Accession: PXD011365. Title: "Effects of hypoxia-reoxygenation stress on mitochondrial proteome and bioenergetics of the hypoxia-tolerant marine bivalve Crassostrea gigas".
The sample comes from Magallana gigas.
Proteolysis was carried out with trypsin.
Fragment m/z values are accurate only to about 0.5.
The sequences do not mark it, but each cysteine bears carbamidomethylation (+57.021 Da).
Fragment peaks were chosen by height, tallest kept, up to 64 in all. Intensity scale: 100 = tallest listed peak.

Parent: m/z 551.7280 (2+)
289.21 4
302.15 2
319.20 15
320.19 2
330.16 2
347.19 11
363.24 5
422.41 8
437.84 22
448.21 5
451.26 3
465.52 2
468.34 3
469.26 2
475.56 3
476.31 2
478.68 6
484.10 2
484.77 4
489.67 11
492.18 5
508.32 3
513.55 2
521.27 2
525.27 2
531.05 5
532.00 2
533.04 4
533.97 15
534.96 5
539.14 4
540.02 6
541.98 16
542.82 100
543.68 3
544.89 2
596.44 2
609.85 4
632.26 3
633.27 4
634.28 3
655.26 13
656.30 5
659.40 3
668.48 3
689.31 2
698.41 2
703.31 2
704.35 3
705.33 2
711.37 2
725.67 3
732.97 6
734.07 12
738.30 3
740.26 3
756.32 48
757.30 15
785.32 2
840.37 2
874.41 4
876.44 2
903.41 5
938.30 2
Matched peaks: 363.24 y3 | 492.18 y4 | 655.26 y5 | 756.32 y6 | 347.19 b2 | 448.21 b3 | 740.26 b5 | 738.30 y6-H2O | 938.30 b7-H2O | 319.20 a2 | 542.82 precursor-H2O²⁺ | 656.30 y5 M+1 | 757.30 y6 M+1
Hits: {"CWTYESEK": "confident, 98%"}
Modified residues: only the fixed ones; Chemical formula: C48H67N11O17S; Calculated mass: 1101.4437 Da; Mass error: -2.1 ppm; Share of listed intensity explained: 51%; Measured neutral mass: 1101.441 Da